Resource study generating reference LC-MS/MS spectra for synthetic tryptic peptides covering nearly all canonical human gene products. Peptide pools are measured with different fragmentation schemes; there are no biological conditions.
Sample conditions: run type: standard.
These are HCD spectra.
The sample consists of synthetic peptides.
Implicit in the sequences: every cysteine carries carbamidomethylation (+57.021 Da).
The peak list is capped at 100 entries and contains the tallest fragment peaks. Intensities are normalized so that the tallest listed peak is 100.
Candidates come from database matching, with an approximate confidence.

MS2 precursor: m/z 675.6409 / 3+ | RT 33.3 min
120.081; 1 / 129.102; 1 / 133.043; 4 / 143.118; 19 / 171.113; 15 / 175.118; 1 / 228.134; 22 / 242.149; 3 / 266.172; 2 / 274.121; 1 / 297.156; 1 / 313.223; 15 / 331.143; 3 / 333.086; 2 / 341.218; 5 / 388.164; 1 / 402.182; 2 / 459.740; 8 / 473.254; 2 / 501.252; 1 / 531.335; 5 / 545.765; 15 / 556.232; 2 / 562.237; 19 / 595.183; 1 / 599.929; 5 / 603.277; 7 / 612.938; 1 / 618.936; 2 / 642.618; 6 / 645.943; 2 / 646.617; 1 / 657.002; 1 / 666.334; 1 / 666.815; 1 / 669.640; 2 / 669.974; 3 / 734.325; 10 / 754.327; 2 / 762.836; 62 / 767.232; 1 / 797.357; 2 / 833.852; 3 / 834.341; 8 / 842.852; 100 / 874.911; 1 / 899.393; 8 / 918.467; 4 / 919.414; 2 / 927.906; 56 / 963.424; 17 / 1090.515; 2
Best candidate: VAGLCGDFDGDASNDLRSR [0.99]
Mods: only the fixed ones; Molecular formula: C81H129N27O32S; Precursor mass error: -0.4 ppm; Matched intensity: 92%; Bond coverage: 11 of 18; Measured neutral mass: 2023.901 Da
Fragment assignments: y15++ at 842.852 | y14++ at 762.836 | y17++ at 927.906 | b3 at 228.134 | a2 at 143.118 | y18++ at 963.424 | y10++ at 545.765 | b2 at 171.113 | a4 at 313.223 | y13++ at 734.325 | y8++ at 459.740 | y15-NH3++ at 834.341 | y16++ at 899.393 | y11++ at 603.277 | y18+++ at 642.618 | y16+++ at 599.929 | y4 at 531.335 | b4 at 341.218 | y8 at 918.467 | immonium C(cam) at 133.043 | prec-H2O+++ iso1 at 669.974 | y15-H2O++ at 833.852 | int(GLC) at 331.143 | int(AGL) at 242.149 | prec-H2O+++ at 669.640 | y10 at 1090.515 | int(CGD) at 333.086 | y4++ at 266.172 | int(AGLC) at 402.182 | y17+++ at 618.936 | a5 at 473.254 | y14-NH3++ at 754.327 | immonium F at 120.081 | int(LC) at 274.121 | int(GLCG) at 388.164 | b5 at 501.252 | y1 at 175.118